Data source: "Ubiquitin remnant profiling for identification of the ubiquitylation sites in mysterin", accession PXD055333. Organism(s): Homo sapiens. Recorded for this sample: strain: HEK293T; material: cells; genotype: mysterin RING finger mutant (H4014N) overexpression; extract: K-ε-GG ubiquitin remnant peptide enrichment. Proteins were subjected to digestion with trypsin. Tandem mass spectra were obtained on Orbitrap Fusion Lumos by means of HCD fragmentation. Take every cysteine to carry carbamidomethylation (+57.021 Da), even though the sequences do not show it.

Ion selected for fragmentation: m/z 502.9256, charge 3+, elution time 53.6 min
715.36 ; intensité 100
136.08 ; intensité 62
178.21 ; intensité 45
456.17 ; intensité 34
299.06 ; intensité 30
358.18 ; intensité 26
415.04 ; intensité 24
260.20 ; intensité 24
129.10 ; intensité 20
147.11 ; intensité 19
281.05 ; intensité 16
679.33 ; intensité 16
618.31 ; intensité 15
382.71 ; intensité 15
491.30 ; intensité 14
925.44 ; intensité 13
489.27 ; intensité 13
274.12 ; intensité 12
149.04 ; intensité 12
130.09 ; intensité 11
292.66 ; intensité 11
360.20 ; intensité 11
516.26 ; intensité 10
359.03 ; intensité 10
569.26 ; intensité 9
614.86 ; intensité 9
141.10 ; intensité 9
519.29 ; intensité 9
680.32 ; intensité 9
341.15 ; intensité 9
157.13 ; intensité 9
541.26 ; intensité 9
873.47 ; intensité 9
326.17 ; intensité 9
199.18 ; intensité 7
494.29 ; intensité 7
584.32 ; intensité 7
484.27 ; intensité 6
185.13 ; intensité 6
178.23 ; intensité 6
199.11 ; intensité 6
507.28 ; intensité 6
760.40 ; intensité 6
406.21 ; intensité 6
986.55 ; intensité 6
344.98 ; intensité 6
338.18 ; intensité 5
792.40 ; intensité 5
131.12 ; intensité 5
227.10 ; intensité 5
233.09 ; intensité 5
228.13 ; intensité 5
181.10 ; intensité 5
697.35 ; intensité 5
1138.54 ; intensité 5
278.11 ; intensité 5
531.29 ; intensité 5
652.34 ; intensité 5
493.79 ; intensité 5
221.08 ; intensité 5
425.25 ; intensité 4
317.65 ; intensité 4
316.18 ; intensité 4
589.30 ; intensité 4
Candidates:
1) LCK(gg)YLPENDLK (very strong, 99%)
Modifications: a diglycine remnant of ubiquitin on K3
Molecular formula: C66H107N17O21S
Share of listed intensity explained: 49%
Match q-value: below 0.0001
Source protein: Serine/threonine-protein phosphatase 6 catalytic subunit (PPP6C, O00743)
Observed mass: 1505.755 Da
Labelled peaks:
mz,ion
129.10,y1-H2O+
130.09,y1-NH3+
136.08,imm(Y)
147.11,y1+
260.20,y2+
274.12,b2+
341.15,int PEN
358.18,y6++
406.21,y7-NH3++
456.17,int PEND
489.27,y4+
516.26,b3+
519.29,int K(gg)YL
618.31,y5+
679.33,b4+
697.35,y10++
715.36,y6+
792.40,b5+